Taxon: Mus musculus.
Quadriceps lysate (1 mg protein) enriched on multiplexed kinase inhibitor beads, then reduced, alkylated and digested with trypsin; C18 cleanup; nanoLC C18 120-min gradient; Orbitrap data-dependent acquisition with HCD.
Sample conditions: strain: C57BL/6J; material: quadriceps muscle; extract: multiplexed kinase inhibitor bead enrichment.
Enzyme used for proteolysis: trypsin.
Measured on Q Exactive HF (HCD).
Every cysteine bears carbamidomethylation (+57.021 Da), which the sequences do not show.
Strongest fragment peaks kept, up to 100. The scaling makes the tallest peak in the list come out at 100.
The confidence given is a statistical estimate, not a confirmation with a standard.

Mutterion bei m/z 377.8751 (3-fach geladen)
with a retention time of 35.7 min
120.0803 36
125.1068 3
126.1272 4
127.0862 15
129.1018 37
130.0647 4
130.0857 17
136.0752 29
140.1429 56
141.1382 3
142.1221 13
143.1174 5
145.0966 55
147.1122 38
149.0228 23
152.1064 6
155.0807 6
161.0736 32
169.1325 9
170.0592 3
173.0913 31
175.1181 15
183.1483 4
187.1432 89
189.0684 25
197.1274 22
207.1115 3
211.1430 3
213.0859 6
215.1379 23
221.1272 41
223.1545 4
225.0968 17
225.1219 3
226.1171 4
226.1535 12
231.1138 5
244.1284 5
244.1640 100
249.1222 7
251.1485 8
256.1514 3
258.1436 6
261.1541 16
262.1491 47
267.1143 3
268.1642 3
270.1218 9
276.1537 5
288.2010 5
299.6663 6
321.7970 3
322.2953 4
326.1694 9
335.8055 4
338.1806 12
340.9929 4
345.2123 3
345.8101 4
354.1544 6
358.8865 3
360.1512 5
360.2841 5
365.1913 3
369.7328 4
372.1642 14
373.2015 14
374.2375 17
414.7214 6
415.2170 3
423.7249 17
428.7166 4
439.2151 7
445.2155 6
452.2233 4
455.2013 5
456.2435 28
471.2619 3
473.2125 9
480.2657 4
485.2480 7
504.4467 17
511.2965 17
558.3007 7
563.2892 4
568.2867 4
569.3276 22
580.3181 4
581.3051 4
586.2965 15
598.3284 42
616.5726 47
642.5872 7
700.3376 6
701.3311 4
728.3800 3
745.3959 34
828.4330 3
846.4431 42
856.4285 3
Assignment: ATLTFSHLNK - confident
Formula: C51H82N14O15; Intensity explained: 36%; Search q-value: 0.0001; Order taken from the database: A1-T2
Peak assignments:
120.0803 → immonium F
129.1018 → y_1-H2O
130.0857 → y_1-NH3
145.0966 → a_2
147.1122 → y_1
155.0807 → b_2-H2O
173.0913 → b_2
244.1284 → y_2-NH3
256.1514 → y_4 2+
261.1541 → y_2
268.1642 → b_3-H2O
299.6663 → y_5 2+
338.1806 → int(SHL)
354.1544 → int(FSH-H2O)
365.1913 → int(HLN)
372.1642 → int(FSH)
373.2015 → y_6 2+
374.2375 → y_3
414.7214 → y_7-H2O 2+
423.7249 → y_7 2+
452.2233 → int(SHLN)
471.2619 → y_8-H2O 2+
473.2125 → int(TFSH)
480.2657 → y_8 2+
485.2480 → int(FSHL)
511.2965 → y_4
580.3181 → y_5-H2O
581.3051 → y_5-NH3
598.3284 → y_5
745.3959 → y_6
828.4330 → y_7-H2O
846.4431 → y_7